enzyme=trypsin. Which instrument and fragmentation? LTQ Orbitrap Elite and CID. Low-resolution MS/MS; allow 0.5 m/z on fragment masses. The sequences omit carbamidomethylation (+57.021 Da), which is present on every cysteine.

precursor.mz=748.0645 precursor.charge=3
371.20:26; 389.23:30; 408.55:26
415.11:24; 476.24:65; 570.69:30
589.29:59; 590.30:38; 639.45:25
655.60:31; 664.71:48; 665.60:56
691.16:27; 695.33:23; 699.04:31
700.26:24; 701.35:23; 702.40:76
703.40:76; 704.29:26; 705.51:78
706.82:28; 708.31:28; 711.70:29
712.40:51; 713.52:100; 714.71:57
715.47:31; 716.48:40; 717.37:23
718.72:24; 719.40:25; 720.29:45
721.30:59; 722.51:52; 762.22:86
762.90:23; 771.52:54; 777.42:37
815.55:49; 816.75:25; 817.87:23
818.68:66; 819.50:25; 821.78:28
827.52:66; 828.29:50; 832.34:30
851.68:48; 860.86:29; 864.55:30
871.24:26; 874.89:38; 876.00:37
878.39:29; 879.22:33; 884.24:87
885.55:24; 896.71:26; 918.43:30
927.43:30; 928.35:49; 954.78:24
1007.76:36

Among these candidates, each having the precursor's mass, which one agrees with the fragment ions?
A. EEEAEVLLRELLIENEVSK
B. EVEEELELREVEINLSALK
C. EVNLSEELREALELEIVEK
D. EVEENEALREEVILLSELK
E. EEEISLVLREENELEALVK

Option: D; peptide: EVEENEALREEVILLSELK. Counting the matched b and y ions gives 6 for A, 2 for B, 4 for C, 15 for D and 8 for E.

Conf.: 99%
Peak annotations: {"884.24": "b15²⁺", "702.40": "y6", "827.52": "b14²⁺", "476.24": "y4", "589.29": "y5", "721.30": "y12²⁺", "815.55": "y7", "664.71": "b11²⁺ or y11²⁺", "1007.76": "y17²⁺", "389.23": "y3", "927.43": "b16²⁺", "878.39": "y15²⁺", "821.78": "y14²⁺", "371.20": "y3-H2O", "816.75": "y7 M+1"}